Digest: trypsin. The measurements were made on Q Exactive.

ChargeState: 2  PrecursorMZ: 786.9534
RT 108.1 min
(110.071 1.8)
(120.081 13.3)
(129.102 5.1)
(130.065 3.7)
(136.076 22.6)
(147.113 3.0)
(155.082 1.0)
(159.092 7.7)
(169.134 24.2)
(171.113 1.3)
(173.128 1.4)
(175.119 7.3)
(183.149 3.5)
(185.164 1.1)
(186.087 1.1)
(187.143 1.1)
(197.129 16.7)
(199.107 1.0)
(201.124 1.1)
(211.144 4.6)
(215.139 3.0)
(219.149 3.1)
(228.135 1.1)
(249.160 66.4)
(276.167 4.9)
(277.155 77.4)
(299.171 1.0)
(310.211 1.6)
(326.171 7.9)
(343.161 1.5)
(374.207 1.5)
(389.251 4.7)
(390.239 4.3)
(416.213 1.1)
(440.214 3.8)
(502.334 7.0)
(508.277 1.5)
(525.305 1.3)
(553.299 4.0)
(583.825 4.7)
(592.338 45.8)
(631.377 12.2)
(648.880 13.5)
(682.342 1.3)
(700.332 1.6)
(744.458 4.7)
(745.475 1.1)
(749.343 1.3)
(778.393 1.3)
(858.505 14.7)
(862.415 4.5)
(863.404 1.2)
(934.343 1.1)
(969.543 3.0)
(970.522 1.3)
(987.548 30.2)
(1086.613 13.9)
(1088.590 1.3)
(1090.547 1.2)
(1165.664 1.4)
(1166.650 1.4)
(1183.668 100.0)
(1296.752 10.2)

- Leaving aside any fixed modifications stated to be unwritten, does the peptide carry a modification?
  No, none to report.

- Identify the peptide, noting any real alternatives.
  LYLPVENIELLTR
Confidence: firm, 99%
Could also be: none

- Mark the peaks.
  175.119 y1, 276.167 y2, 389.251 y3, 502.334 y4, 631.377 y5, 744.458 y6, 858.505 y7, 987.548 y8, 1086.613 y9, 1183.668 y10, 592.338 y10 2+, 1296.752 y11, 648.880 y11 2+, 277.155 b2, 390.239 b3, 969.543 y8-H2O, 970.522 y8-NH3, 1165.664 y10-H2O, 583.825 y10-NH3 2+, 1166.650 b10-H2O, 249.160 a2, 169.134 internal PV-CO, 183.149 internal LP-CO, 187.143 internal LT-CO, 197.129 internal PV, 211.144 internal LP, 215.139 internal LT, 228.135 internal NI, 310.211 internal LPV, 326.171 internal PVE, 343.161 internal VEN, 374.207 internal YLP, 440.214 internal PVEN, 553.299 internal PVENI, 682.342 internal PVENIE, 136.076 imm(Y)

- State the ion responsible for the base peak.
  The signal at m/z 1183.668 is annotated y10: the last 10 residues (PVENIELLTR), charge 1+.

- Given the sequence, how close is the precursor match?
  Error 0.0 ppm vs. calculated m/z 786.9534.

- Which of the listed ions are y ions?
  y1, y2, y3, y4, y5, y6, y7, y8, y9, y10 and y11.

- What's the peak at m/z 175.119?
  Ion y1 is the peak at m/z 175.119: the last residue (R), charge 1+.